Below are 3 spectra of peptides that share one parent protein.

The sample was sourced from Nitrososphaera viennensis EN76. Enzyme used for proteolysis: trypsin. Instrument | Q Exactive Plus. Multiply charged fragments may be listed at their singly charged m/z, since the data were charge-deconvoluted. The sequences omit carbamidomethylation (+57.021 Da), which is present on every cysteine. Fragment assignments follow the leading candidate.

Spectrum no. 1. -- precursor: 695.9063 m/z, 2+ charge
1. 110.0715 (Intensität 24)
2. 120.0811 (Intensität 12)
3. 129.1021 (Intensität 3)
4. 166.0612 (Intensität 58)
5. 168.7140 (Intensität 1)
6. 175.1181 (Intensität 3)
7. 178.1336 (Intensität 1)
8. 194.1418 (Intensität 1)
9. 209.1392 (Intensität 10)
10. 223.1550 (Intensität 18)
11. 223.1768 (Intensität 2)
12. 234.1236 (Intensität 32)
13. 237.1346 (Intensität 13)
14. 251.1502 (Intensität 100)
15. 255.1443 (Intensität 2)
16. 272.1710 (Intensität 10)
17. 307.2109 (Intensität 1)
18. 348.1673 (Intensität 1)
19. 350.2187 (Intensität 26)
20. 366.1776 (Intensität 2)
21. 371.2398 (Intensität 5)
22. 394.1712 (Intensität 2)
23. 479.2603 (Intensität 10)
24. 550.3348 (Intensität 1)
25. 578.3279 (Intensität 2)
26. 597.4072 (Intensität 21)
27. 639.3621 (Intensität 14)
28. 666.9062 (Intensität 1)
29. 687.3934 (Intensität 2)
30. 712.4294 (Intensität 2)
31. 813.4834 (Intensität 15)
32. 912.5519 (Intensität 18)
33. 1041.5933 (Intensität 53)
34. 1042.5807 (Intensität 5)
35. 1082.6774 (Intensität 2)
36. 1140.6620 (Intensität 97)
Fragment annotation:
y1 +R: 175.1181
y2 +P: 272.1710
y3 +V: 371.2398
y5 +LI: 597.4072
y6 +D: 712.4294
y7 +T: 813.4834
y8 +V: 912.5519
y9 +E: 1041.5933
y10 +V: 1140.6620
y11²⁺ +H: 639.3621
b2 +IH: 251.1502
b3 +V: 350.2187
b4 +E: 479.2603
b5 +V: 578.3279
y2-NH3: 255.1443
a2: 223.1550
a5: 550.3348
prec-NH3²⁺: 687.3934
internal HV-CO: 209.1392
internal HV: 237.1346
internal HVE-H2O: 348.1673
internal HVE: 366.1776
immonium H: 110.0715
Peptide call: IHVEVTDLIVPR
ID confidence: very high

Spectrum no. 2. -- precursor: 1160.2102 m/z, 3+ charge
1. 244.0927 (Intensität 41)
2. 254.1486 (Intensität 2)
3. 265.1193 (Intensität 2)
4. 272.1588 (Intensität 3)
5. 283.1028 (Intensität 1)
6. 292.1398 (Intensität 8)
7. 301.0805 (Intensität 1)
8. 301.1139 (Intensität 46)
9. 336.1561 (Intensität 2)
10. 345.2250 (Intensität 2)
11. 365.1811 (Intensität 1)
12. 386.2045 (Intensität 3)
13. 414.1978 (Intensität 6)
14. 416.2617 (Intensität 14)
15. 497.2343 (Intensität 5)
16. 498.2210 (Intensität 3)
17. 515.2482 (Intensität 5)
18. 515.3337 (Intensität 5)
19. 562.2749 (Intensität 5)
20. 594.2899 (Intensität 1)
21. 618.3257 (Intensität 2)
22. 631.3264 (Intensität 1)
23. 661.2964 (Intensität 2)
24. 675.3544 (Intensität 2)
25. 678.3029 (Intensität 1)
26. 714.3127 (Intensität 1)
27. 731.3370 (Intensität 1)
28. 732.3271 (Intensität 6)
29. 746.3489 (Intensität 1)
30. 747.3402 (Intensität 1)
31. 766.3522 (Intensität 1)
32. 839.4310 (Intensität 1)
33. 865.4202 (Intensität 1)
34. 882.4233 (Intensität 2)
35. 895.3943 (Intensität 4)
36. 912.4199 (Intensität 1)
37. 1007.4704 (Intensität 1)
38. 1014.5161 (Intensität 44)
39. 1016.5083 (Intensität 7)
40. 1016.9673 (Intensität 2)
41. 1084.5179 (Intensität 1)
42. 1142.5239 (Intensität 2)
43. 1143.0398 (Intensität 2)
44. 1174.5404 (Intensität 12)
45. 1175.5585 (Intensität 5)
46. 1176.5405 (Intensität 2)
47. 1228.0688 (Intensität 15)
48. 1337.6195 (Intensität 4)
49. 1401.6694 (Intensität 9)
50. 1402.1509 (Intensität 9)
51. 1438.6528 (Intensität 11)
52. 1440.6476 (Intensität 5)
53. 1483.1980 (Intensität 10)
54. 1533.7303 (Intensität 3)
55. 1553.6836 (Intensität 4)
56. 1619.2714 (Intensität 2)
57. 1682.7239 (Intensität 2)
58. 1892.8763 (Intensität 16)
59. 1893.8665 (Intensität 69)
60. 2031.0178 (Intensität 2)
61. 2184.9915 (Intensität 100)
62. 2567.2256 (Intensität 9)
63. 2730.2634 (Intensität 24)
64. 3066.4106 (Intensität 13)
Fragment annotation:
y3 +IGR: 345.2250
y4 +A: 416.2617
y5 +V: 515.3337
y10: 1014.5161
y11 +C: 1174.5404
y12 +Y: 1337.6195
y13 +T: 1438.6528
y14 +D: 1553.6836
y15 +E: 1682.7239
y17 +PL: 1892.8763
y24: 2567.2256
y25 +Y: 2730.2634
b2 +NE: 244.0927
b3 +G: 301.1139
b4 +L: 414.1978
b5 +T: 515.2482
b6 +Y: 678.3029
b8 +AY: 912.4199
b3-H2O: 283.1028
b5-H2O: 497.2343
b5-NH3: 498.2210
b7-H2O: 731.3370
b7-NH3: 732.3271
b8-NH3: 895.3943
b9-H2O: 1007.4704
a4: 386.2045
internal VPG: 254.1486
internal TY: 265.1193
internal GLT: 272.1588
internal PGH: 292.1398
internal TYA: 336.1561
Peptide call: NEGLTYAYLGNVPGHPLEDTYCPGCNAVAIGR
ID confidence: very high

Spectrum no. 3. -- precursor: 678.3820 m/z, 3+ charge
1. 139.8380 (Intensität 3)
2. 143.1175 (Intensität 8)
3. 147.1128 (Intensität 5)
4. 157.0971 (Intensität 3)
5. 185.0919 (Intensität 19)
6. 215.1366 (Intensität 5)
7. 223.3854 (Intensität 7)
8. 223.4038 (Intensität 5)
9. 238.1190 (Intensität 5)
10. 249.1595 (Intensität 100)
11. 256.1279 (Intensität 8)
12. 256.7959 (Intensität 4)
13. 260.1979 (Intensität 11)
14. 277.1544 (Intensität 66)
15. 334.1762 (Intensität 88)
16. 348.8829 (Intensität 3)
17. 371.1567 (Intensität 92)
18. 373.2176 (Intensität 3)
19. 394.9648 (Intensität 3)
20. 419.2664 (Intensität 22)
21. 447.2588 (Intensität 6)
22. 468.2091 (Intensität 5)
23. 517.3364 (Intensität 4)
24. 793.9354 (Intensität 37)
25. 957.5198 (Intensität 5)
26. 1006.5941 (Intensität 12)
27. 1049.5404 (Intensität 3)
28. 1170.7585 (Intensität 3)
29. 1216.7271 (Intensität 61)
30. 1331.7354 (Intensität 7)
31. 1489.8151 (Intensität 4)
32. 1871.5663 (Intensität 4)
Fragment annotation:
y1 +K: 147.1128
y2 +I: 260.1979
y4 +KE: 517.3364
y8: 1006.5941
y10 +PI: 1216.7271
y13 +SAD: 1489.8151
y14²⁺ +P: 793.9354
b2 +YI: 277.1544
b3 +G: 334.1762
b4 +I: 447.2588
a2: 249.1595
a4: 419.2664
internal PS-CO: 157.0971
internal PS: 185.0919
internal TL: 215.1366
internal PSA-H2O: 238.1190
internal PSA: 256.1279
internal PSAD: 371.1567
internal PSADP: 468.2091
Peptide call: YIGIPSADPIFQTLKEIK
ID confidence: very high

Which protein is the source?
Radical SAM domain protein (NVIE_027250, A0A060HU99).

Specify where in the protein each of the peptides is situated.
YIGIPSADPIFQTLKEIK (195-212), IHVEVTDLIVPR (217-228), NEGLTYAYLGNVPGHPLEDTYCPGCNAVAIGR (284-315).

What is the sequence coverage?
62 of 354 residues covered (18%).